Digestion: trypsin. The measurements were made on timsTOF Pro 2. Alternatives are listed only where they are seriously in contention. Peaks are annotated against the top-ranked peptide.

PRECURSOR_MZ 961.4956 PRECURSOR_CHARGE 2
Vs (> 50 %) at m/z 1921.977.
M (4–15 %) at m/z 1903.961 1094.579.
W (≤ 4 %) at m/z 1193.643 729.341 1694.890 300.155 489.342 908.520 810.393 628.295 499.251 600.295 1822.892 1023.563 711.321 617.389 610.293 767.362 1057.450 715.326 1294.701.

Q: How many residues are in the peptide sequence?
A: Its length is 17 residues.

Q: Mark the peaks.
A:
489.342 → y4
617.389 → y5 +Q
908.520 → y7 +YQ
1023.563 → y8 +D
1094.579 → y9 +A
1193.643 → y10 +V
1294.701 → y11 +T
1822.892 → y16
300.155 → b3 +VEA
499.251 → b5 +AQ
628.295 → b6 +E
729.341 → b7 +T
610.293 → b6-H2O
711.321 → b7-H2O
810.393 → b8-H2O
600.295 → a6
1921.977 → parent

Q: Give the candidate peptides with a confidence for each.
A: VEAAQETVADYQQTIKK [very high, 99%]

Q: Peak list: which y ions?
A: y4, y5, y7, y8, y9, y10, y11 and y16.

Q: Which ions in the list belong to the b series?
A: b3, b5, b6 and b7.